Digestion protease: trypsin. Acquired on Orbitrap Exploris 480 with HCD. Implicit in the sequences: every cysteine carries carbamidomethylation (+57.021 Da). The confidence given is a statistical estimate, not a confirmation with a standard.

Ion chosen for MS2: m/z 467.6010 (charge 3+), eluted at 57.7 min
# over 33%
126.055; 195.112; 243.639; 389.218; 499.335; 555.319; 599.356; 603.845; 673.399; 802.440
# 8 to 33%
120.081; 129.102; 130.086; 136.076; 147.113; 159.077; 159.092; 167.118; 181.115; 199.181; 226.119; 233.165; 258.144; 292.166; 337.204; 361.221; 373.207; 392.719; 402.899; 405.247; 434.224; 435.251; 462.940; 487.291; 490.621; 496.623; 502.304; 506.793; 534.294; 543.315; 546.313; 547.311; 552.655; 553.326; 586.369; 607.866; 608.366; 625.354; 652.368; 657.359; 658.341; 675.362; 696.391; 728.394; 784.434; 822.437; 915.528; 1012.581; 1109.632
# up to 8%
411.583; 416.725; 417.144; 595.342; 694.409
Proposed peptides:
#1 PPPPPLESSPRVK: 0.99
Molecular formula: C64H105N17O18
Mass error: -0.8 ppm
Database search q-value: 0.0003
Precursor neutral mass: 1399.781 Da
Specificity: one end was not made by the enzyme
Order not shown by the fragments: P10-V12
Peak identities: 147.113 [y1], 499.335 [y4], 586.369 [y5], 673.399 [y6], 337.204 [y6++], 802.440 [y7], 915.528 [y8], 1012.581 [y9], 506.793 [y9++], 1109.632 [y10], 555.319 [y10++], 603.845 [y11++], 402.899 [y11+++], 652.368 [y12++], 435.251 [y12+++], 195.112 [b2], 292.166 [b3], 389.218 [b4], 599.356 [b6], 728.394 [b7], 129.102 [y1-H2O], 130.086 [y1-NH3], 784.434 [y7-H2O], 392.719 [y7-H2O++], 546.313 [y10-H2O++], 167.118 [a2], 361.221 [a4], 405.247 [int. PPPL], 502.304 [int. PPPPL], 534.294 [int. PPPLE]